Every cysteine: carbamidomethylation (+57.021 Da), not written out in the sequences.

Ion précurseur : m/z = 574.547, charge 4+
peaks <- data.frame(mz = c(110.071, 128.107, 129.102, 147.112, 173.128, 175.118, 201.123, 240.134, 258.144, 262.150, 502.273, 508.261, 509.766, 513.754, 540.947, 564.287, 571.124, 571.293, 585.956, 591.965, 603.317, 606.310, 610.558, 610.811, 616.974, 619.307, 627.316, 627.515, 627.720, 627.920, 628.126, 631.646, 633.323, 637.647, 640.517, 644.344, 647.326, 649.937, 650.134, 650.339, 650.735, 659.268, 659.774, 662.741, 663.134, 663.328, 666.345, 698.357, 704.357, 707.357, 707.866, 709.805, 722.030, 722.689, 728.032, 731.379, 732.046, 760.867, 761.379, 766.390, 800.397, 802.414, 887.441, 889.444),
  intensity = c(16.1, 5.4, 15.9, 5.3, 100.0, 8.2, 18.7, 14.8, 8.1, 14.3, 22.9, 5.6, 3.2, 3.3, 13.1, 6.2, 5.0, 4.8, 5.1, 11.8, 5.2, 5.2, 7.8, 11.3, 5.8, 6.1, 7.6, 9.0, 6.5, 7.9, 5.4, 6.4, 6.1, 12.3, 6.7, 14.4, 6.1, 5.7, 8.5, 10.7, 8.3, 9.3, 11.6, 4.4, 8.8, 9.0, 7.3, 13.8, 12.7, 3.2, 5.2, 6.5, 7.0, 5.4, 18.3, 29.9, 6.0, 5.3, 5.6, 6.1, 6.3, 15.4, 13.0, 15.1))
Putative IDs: {"LASLHPRPGEGPGHSASAAGAQAR": "99%"}
Calculated monoisotopic mass: 2294.1628 Da
Explained intensity: 31%
Backbone bonds with an ion: 13 of 23
Order not fixed by the main ion series: S3-L4, P6-R7, P8-E10, G11-G13, G20-A23
Fragment ions:
175.118,y1
502.273,y5
644.344,y7
731.379,y8
802.414,y9
889.444,y10
513.754,y11^2
619.307,y14^2
760.867,y17^2
887.441,y19^2
591.965,y19^3
637.647,y20^3
704.357,y22^3
728.032,y23^3
627.316,y7-NH3
110.071,imm H

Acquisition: Material from Homo sapiens was analysed. Method used for fragmentation: HCD.